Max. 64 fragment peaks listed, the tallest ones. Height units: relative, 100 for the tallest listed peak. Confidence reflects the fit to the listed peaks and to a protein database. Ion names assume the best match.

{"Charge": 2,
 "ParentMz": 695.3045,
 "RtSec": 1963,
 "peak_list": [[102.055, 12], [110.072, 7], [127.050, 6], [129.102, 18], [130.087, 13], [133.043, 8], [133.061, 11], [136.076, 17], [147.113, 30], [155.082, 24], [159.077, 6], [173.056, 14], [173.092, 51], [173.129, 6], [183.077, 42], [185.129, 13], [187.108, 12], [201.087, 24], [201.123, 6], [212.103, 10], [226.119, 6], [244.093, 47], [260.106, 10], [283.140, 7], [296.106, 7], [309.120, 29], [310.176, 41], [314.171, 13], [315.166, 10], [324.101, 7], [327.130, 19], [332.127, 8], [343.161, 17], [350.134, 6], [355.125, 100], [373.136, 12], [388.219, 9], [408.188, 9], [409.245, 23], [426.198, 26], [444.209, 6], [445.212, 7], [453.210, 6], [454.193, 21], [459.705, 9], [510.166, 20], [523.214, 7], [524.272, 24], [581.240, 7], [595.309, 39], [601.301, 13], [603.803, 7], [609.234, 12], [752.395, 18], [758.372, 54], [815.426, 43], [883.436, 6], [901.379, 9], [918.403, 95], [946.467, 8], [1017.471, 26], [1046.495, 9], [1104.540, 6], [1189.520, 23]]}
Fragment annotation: b4-H2O at 355.125, y7 at 918.403, y6 at 758.372, a2 at 173.092, internal AGD at 244.093, b2-H2O at 183.077, y2 at 310.176, y5 at 595.309, y1 at 147.113, y8 at 1017.471, b2 at 201.087, y4 at 524.272, y3 at 409.245, y10 at 1189.520, b5-H2O at 454.193, internal C(+57.02)YAD at 510.166, y1-H2O at 129.102, imm Y at 136.076, internal AGDV at 343.161, internal GD at 173.056, y1-NH3 at 130.087, a1 at 102.055, b4 at 373.136, internal VC(+57.02) at 260.106, y7-NH3 at 901.379, y7^2 at 459.705, imm C(cam) at 133.043, internal C(+57.02)Y at 324.101, internal C(+57.02)Y-CO at 296.106, internal YAD at 350.134
Call: EAGDVC(+57.02)YADVYK [99%]
Modifications: carbamidomethylation on C6; Molecular formula: C60H88N14O22S; Monoisotopic mass: 1388.5918 Da; Precursor error: +1.9 ppm; Matched intensity: 68%; Bond coverage: 9 of 11; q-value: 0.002; Neutral mass: 1388.594 Da; Order taken from the database: E1-A2, G3-D4

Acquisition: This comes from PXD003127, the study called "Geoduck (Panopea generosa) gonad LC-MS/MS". Gonad tissue sonicated in 6 M urea, reduced (TCEP), alkylated (iodoacetamide), trypsin digested, desalted on Macrospin C18; 90 min C18 nanoLC gradient on Q Exactive HF, data-dependent MS/MS, technical triplicates. Recorded for this sample: organism: Panopea generosa; material: gonad. Proteins were proteolysed with trypsin. Fragmentation | HCD.